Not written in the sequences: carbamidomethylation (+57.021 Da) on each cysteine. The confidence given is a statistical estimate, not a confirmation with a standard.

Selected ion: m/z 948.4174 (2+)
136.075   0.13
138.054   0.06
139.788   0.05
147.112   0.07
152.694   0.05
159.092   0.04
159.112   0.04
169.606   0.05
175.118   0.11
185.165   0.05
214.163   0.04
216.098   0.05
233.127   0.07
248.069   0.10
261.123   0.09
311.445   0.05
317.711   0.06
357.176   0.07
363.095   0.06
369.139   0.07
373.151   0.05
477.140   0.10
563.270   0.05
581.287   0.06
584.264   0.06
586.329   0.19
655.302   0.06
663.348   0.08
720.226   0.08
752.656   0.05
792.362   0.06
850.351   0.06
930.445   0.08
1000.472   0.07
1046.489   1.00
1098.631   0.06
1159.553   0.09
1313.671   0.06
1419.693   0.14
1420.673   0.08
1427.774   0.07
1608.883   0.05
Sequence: SCDNPYIPNGDYS(fo)PLR
Posterior probability: 35%
Also possible: n/a
Precursor neutral mass: 1894.820 Da
Assignments: 1046.489 (y_9); 1419.693 (y_12); 136.075 (Imm-Y); 175.118 (y_1); 248.069 (b_2); 477.140 (b_4); 1159.553 (y_10); 261.123 (internal PY); 663.348 (y_5); 720.226 (b_6-NH3); 233.127 (internal PY-CO); 363.095 (b_3); 850.351 (b_7)

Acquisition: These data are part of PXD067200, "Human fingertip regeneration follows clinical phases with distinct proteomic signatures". The sample material stems from Homo sapiens. Recorded for this sample: material: wound fluid; clinical group: fingertip amputation wound; treatment: silicone finger cap. Proteins were proteolysed with trypsin. Which instrument? Q Exactive HF.